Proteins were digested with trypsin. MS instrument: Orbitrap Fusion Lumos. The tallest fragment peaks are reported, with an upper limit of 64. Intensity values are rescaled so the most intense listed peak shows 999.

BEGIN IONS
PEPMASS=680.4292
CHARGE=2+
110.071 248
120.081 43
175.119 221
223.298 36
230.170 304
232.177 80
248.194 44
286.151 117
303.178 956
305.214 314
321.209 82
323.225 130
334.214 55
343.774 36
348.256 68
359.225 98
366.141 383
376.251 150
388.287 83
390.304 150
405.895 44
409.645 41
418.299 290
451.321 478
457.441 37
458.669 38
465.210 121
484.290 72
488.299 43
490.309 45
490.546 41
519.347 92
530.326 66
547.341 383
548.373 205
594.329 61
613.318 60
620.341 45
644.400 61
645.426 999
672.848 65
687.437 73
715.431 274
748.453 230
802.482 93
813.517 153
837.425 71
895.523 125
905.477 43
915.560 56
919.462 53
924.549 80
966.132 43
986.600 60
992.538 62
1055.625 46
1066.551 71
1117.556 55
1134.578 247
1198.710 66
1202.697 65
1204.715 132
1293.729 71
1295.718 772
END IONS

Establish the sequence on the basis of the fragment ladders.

The 2+ precursor at m/z 680.4292 corresponds to a neutral mass of 1358.844 Da.

y ions in order from the C-terminus, measured from water plus a proton (19.018):
y1 451.321: +432.303 = K(+304.21)
y2 548.373: +97.052 = P
y3 645.426: +97.053 = P
y5 813.517: +168.091 = tentatively A + P, order unknown
What remains between the final y ion and the whole peptide (MH+)? 546.33 = tentatively E + L/I, after taking off the terminal +304.21, order unknown

b ions read from the N-terminal end; the starting point is a proton (1.007):
b1 418.299: +417.292 = L/I with the terminal +304.21
b2 547.341: +129.042 = E
b3 644.400: +97.059 = P
b4 715.431: +71.031 = A
(MH+ - H2O) less the final b ion: 626.41 = a gap that this step does not resolve

(+304.21)-LEPAPPK(+304.21), calculated mass 1358.842 Da, is the peptide that was matched. These steps cannot tell L from I.

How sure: 0.98
Fragment ions: y3 = 645.426, y1 = 451.321, b2 = 547.341, tag ion = 305.214, b1 = 418.299, b4 = 715.431, y2 = 548.373, y5 = 813.517, a1 = 390.304, a2 = 519.347, y6-H2O = 924.549, a4 = 687.437, b3 = 644.400